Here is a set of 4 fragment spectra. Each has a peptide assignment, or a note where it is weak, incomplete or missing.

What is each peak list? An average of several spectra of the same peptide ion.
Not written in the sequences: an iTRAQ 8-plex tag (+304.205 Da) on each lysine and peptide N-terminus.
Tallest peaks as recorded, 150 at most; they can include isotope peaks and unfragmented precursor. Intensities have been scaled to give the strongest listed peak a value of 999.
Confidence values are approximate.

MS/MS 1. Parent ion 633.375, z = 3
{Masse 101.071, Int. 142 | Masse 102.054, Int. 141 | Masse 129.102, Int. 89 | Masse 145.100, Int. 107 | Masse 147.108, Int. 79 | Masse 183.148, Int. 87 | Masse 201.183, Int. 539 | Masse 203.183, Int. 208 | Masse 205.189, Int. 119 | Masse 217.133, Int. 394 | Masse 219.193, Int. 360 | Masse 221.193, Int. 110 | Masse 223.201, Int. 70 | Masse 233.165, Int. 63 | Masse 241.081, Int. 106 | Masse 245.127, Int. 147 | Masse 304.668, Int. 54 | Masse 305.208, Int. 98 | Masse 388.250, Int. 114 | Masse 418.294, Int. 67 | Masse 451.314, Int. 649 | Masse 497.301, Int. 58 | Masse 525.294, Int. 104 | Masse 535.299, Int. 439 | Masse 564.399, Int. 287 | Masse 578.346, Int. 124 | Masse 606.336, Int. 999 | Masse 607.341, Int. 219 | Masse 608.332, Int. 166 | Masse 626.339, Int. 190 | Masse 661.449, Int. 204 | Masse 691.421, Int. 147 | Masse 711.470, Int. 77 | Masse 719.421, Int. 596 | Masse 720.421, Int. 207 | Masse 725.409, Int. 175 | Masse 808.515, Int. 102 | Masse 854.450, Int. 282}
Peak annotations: 451.31 is y1; 564.40 is y2; 711.47 is y3; 808.52 is y4; 535.30 is b2; 606.34 is b3; 719.42 is b4; 525.29 is y6-NH3++; 578.35 is a3; 691.42 is a4; 217.13 is int. PF-CO; 245.13 is int. PF; 102.05 is Imm-E; 305.21 is intact tag; 607.34 is b3 isotope; 720.42 is b4 isotope
Proposed peptide: TEALLQ[+0.9840]EPFLK
Match confidence: 0.99
Formula: C74[13C]14H144N18[15N]2O25

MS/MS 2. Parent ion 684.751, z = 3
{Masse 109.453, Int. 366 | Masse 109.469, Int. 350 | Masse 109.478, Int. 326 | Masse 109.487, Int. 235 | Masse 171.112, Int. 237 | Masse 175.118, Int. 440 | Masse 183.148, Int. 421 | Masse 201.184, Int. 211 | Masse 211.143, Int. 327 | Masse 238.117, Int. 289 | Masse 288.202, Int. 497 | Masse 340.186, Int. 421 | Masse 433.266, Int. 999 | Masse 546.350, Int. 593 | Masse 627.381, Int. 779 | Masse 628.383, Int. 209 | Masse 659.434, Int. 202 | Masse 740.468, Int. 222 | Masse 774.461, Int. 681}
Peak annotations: 175.12 is y1; 288.20 is y2; 627.38 is y5; 740.47 is y6; 433.27 is b1; 546.35 is b2; 659.43 is b3; 774.46 is b4; 171.11 is int. LG; 183.15 is int. LP-CO; 211.14 is int. LP; 340.19 is int. PLE; 628.38 is y5 isotope
Proposed peptide: QLIDLGPTGLLPLEIR
Match confidence: 0.99
Formula: C87[13C]7H162N23[15N]O26

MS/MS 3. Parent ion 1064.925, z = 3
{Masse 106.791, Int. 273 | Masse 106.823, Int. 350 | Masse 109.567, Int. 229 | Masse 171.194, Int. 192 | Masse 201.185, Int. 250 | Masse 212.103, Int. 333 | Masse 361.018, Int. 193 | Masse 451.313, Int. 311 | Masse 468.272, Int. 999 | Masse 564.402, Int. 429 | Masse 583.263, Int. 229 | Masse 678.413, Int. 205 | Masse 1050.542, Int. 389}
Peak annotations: 451.31 is y1; 564.40 is y2; 468.27 is b1; 678.41 is b3; 1050.54 is b6; 212.10 is int. PN; 583.26 is int. PLNEE
Proposed peptide: YPLNEELLTEAPNVNESAVQLIK
Match confidence: 0.60
Could also be: another sequence or form (confidence 0.40)

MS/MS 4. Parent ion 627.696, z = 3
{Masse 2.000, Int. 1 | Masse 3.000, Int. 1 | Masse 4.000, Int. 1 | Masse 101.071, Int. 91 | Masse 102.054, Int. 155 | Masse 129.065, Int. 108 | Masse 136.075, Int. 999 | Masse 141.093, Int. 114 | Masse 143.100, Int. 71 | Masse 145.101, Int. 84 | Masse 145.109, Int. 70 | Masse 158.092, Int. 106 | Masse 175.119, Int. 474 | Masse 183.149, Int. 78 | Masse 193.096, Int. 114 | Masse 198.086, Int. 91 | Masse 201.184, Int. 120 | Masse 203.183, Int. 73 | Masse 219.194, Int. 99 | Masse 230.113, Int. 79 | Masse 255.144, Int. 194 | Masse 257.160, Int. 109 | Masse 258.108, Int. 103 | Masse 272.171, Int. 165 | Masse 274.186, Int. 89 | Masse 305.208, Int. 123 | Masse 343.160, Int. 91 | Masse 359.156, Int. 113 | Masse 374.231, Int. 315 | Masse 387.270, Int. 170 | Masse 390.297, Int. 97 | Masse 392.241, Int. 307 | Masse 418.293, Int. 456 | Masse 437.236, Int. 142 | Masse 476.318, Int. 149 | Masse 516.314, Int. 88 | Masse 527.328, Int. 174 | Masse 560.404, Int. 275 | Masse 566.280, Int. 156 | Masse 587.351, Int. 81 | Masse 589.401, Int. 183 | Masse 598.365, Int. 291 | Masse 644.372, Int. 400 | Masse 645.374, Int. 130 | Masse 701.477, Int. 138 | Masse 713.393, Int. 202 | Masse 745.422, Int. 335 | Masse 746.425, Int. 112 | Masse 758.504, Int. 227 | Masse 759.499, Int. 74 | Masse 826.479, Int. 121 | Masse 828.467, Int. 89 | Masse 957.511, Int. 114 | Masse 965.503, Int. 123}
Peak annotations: 175.12 is y1; 274.19 is y2; 387.27 is y3; 516.31 is y4; 587.35 is y5; 644.37 is y6; 745.42 is y7; 965.50 is y9; 418.29 is b1; 701.48 is b4; 758.50 is b5; 158.09 is y1-NH3; 257.16 is y2-NH3; 390.30 is a1; 560.40 is a3; 101.07 is int. GA-CO; 129.07 is int. GA; 230.11 is int. TGA; 258.11 is int. GAE; 359.16 is int. TGAE; 102.05 is Imm-E; 136.08 is Imm-Y; 305.21 is intact tag; 645.37 is y6 isotope; 746.43 is y7 isotope; 759.50 is b5 isotope
Proposed peptide: IGLLGASGYTGAEIVR
Match confidence: 0.99
Formula: C77[13C]7H141N22[15N]O25

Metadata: Biological source: Arabidopsis thaliana. Ion dissociation was performed by HCD.